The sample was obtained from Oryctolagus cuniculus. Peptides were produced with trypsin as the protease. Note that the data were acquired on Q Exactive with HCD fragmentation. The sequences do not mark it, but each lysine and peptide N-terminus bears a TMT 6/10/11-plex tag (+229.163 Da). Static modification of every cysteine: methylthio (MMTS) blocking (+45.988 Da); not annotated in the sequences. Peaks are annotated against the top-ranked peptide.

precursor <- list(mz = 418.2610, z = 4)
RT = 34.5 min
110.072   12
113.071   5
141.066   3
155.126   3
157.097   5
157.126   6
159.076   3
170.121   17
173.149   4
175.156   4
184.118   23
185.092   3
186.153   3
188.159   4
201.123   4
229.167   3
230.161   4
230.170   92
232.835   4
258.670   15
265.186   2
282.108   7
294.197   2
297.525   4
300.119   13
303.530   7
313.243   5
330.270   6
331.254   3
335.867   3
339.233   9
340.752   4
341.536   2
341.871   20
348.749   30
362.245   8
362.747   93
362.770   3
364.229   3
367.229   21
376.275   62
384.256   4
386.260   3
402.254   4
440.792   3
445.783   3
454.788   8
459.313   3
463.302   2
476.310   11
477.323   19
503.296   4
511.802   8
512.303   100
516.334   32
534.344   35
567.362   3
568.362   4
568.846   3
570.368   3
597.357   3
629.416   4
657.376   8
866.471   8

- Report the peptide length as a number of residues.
  Number of residues: 9.

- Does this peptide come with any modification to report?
  No, nothing to report.

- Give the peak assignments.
  110.07: imm(H), 141.07: int GT-H2O, 157.10: int PS-CO, 159.08: int GT, 184.12: b1++, 185.09: int PS, 230.16: y2-H2O++, 230.17: whole tag, 258.67: y3-H2O++, 282.11: int PSD-H2O, 300.12: int PSD, 303.53: b4+++, 339.23: a1+, 341.87: b5+++, 362.75: b2++, 367.23: b1+, 376.28: y1+, 445.78: b4-H2O++, 454.79: b4++, 459.31: y2-H2O+, 477.32: y2+, 503.30: b5-H2O++, 512.30: b5++, 516.33: y3-H2O+, 534.34: y3+, 568.85: b6++, 597.36: b7++, 629.42: y4-H2O+, 657.38: int KPSD

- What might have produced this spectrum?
  HKPSDLGTK
Confidence: 0.99

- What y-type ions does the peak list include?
  y1, y2 and y3.

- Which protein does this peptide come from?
  Stress-induced-phosphoprotein 1 (STIP1, A0A5F9C7Q4), residues 207 to 215.